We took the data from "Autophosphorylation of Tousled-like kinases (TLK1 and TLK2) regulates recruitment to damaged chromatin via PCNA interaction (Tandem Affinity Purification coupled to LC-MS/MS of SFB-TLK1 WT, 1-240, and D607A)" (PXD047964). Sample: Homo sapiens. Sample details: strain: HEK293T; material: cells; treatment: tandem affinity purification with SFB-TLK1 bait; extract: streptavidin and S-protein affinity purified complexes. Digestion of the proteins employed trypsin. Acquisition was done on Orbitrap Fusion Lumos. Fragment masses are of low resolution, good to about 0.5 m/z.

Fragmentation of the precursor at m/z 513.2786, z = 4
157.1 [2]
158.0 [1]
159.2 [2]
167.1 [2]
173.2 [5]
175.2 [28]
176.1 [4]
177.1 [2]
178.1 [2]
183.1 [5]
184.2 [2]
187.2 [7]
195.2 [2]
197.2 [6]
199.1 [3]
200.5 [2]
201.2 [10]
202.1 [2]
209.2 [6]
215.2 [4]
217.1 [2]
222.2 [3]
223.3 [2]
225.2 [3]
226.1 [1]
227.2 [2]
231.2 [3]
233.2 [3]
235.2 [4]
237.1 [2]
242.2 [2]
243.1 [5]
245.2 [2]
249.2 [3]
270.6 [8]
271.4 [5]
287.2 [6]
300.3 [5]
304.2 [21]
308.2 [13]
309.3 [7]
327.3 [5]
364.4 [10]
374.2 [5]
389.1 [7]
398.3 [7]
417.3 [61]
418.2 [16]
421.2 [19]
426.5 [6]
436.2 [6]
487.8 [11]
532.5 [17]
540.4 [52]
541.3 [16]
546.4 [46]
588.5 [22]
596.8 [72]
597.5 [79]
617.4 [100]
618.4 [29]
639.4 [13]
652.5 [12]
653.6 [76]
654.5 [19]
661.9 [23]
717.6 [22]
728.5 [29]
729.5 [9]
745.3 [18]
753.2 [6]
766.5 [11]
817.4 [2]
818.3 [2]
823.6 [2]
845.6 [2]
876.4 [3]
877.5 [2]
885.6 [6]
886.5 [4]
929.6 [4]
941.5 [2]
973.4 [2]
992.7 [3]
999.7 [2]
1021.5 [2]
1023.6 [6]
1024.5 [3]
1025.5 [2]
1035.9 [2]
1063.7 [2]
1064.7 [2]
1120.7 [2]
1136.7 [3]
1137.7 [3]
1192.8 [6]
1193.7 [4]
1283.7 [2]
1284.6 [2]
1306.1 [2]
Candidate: LGHLK[Carbamidomethyl]KEEAEIQAELER, 30%; alternatively LGHLKK[Carbamidomethyl]EEAEIQAELER, 30%; alternatively LGHLKKE[Carbamidomethyl]EAEIQAELER, 5%; alternatively none of these, 35%
The peaks do not settle the modification site.
Peak labels under the best match: y_5 = 617.4 | b_11++ = 653.6 | b_10++ = 596.8 | y_3 = 417.3 | y_4 = 546.4 | y_5 isotope = 618.4 | y_6-NH3 = 728.5 | y_1 = 175.2 | b_12++ = 717.6 | y_2 = 304.2 | b_4 = 421.2 | y_6 = 745.3 | b_9++ = 532.5 | y_3 isotope = 418.2 | b_3 = 308.2 | b_8-H2O++ = 487.8 | y_6-NH3 isotope = 729.5 | b_13++ = 753.2 | y_2-NH3 = 287.2 | y_3++ = 209.2 | b_8 = 992.7 | b_7-H2O = 845.6 | b_9 = 1063.7 | b_14++ = 817.4 | b_9 isotope = 1064.7